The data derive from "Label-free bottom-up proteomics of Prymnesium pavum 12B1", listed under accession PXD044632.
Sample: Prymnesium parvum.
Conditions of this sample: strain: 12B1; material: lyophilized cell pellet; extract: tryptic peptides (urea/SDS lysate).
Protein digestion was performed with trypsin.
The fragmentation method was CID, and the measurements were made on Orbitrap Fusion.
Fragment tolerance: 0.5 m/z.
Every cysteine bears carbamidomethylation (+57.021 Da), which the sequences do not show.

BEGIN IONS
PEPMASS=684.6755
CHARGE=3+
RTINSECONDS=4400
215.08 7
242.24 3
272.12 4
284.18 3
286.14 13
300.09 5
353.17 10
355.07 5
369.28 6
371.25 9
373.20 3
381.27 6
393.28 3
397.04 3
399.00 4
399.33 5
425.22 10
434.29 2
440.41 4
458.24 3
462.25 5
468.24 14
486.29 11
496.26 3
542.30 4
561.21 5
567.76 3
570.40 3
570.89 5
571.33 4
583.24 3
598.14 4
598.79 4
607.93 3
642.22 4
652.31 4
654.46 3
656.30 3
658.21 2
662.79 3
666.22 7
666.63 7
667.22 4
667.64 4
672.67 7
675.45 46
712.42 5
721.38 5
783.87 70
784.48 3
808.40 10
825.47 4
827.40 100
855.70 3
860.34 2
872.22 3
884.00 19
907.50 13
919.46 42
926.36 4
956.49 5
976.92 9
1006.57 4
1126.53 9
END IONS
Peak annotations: 215.08 (b2) | 286.14 (b3) | 371.25 (a4) | 381.27 (b4-H2O) | 399.33 (b4) | 468.24 (b5-H2O) | 486.29 (b5) | 542.30 (y10²⁺) | 583.24 (b6) | 658.21 (y6) | 783.87 (y15²⁺) | 827.40 (y16²⁺) | 884.00 (y17²⁺) | 919.46 (y18²⁺) | 976.92 (y19²⁺)
Peptide: VDALSPDAVTPDGRLPDADK [near certain]
Modifications: none; Chemical formula: C87H142N24O33; Calculated mass: 2051.0171 Da; Explained intensity: 54%; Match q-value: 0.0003; Protein's organism: Prymnesium parvum; Neutral mass: 2051.005 Da